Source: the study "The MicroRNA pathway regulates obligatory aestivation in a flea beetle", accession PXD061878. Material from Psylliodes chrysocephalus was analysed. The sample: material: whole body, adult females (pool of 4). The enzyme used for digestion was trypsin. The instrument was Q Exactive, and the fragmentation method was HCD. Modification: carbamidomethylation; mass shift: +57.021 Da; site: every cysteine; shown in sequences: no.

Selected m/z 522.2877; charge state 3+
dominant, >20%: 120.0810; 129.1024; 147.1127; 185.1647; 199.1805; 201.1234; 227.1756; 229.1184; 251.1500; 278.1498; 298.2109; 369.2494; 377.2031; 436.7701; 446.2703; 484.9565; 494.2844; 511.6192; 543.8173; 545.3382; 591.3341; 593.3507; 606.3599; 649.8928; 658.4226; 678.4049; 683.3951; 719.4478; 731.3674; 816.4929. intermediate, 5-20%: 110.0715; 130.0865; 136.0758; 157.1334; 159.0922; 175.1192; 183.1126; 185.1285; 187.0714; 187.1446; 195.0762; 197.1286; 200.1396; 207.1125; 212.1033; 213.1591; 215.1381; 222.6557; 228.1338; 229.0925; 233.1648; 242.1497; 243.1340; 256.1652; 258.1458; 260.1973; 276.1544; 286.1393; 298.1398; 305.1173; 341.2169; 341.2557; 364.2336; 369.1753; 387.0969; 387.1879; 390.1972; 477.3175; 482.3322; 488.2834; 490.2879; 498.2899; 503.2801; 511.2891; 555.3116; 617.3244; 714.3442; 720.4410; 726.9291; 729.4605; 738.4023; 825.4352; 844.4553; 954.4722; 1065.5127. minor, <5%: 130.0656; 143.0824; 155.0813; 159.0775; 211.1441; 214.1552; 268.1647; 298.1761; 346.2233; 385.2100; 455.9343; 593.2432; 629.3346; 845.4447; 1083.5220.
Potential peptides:
* LLAAIEESFTITEK - very strong, 99%
Mods: none; Calculated monoisotopic mass: 1563.8396 Da; Precursor mass error: +1.1 ppm; Matched intensity: 26%; Backbone bonds with an ion: 12 of 13; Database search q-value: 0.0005; Protein: GST C-terminal domain-containing protein (PSYICH_LOCUS14831, A0A9P0D456); Observed mass: 1563.841 Da
Fragment annotation:
| m/z | ion |
|---|---|
| 120.0810 | F immonium |
| 129.1024 | y1-H2O |
| 130.0656 | y2-NH3^2+ |
| 130.0865 | y1-NH3 |
| 147.1127 | y1 |
| 199.1805 | a2 |
| 227.1756 | b2 |
| 256.1652 | int. LAA |
| 258.1458 | y2-H2O |
| 276.1544 | y2 |
| 298.2109 | b3 |
| 341.2557 | a4 |
| 369.2494 | b4 |
| 377.2031 | y3 |
| 385.2100 | int. AAIE |
| 482.3322 | b5 |
| 490.2879 | y4 |
| 591.3341 | y5 |
| 738.4023 | y6 |
| 825.4352 | y7 |
| 954.4722 | y8 |
| 1065.5127 | y9-H2O |
| 1083.5220 | y9 |
Likely interfering peptide: HIILELLNNLNEK, charge 3, m/z 521.64; its peaks: b2 251.1500, b3 364.2336, y3 390.1972, b4 477.3175, y4 503.2801, b5 606.3599, y5 617.3244, b6 719.4478, y6 731.3674, y7 844.4553